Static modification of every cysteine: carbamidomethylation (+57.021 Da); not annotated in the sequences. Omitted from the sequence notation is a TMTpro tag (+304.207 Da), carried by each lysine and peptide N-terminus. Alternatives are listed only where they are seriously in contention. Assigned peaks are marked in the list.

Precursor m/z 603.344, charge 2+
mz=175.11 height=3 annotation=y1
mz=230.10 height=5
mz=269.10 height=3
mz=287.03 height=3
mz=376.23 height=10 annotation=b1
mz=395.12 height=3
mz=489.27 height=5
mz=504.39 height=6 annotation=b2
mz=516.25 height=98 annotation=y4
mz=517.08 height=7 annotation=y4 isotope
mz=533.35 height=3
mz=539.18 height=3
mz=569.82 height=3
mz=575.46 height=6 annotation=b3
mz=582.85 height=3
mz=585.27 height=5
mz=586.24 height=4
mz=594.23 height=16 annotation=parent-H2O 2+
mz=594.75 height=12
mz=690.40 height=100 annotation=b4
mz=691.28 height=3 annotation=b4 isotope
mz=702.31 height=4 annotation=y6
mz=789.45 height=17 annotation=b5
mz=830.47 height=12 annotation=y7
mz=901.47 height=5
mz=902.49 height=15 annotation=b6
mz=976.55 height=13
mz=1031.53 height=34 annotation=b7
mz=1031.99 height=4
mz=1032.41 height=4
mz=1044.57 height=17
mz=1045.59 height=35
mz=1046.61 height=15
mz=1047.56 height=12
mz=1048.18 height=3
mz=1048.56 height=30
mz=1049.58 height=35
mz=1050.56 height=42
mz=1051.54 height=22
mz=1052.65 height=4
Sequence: AQADVLER (confident)
Chemical formula: C45[13C]7H89N13[15N]2O17
Monoisotopic mass: 1204.6736 Da
Share of listed intensity explained: 53%
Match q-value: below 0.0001
Observed mass: 1204.673 Da
Residues whose order the peaks leave open: none

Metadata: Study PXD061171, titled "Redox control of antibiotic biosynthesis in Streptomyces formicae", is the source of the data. The origin of the sample is Streptomyces formicae. Sample conditions: material: whole-cell biomass; medium: SFM agar; time: 5 days growth. enzyme=trypsin. Fragmentation was carried out by CID, with Orbitrap Eclipse as the instrument. Fragments were measured at unit resolution, so match them within 0.5 m/z.